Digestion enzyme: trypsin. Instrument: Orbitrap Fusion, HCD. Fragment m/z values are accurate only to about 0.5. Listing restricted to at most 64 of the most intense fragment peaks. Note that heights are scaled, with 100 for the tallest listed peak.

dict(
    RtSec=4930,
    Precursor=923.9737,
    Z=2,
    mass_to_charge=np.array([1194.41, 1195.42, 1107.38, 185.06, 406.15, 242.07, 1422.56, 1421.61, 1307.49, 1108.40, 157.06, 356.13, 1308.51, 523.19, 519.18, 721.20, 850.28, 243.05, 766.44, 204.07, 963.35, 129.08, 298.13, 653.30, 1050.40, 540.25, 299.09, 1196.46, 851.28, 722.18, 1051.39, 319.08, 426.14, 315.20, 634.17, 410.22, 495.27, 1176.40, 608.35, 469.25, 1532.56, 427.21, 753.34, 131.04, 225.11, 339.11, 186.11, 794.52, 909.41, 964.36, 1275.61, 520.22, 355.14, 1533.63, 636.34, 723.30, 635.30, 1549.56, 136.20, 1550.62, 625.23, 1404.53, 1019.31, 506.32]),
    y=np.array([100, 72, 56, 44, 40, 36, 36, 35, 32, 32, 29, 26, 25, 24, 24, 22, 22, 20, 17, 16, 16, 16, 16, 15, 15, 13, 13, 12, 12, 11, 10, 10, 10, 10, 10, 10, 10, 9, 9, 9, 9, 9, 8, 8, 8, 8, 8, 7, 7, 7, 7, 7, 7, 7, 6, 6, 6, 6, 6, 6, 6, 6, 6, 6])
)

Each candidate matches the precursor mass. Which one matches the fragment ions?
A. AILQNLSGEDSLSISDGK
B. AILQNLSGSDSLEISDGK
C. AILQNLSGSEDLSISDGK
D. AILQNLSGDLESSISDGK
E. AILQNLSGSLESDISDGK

It is E, AILQNLSGSLESDISDGK. Matched b and y ions stand at 15 for A, 16 for B, 16 for C, 15 for D and 19 for E.

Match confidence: 0.99
Assignments:
m/z 129.08: y1-H2O
m/z 157.06: a2
m/z 185.06: b2
m/z 204.07: y2
m/z 298.13: b3
m/z 319.08: y3
m/z 406.15: y4
m/z 426.14: b4
m/z 519.18: y5
m/z 520.22: y5 isotope
m/z 523.19: b5-NH3
m/z 540.25: b5
m/z 625.23: a6
m/z 634.17: y6
m/z 636.34: b6-NH3
m/z 653.30: b6
m/z 721.20: y7
m/z 722.18: y7 isotope
m/z 766.44: y15-H2O++
m/z 850.28: y8
m/z 851.28: y8 isotope
m/z 963.35: y9
m/z 964.36: y9 isotope
m/z 1050.40: y10
m/z 1051.39: y10 isotope
m/z 1107.38: y11
m/z 1108.40: y11 isotope
m/z 1176.40: y12-H2O
m/z 1194.41: y12
m/z 1195.42: y12 isotope
m/z 1307.49: y13
m/z 1308.51: y13 isotope
m/z 1404.53: y14-NH3
m/z 1421.61: y14
m/z 1422.56: y14 isotope
m/z 1532.56: y15-NH3
m/z 1533.63: y15-NH3 isotope
m/z 1549.56: y15
m/z 1550.62: y15 isotope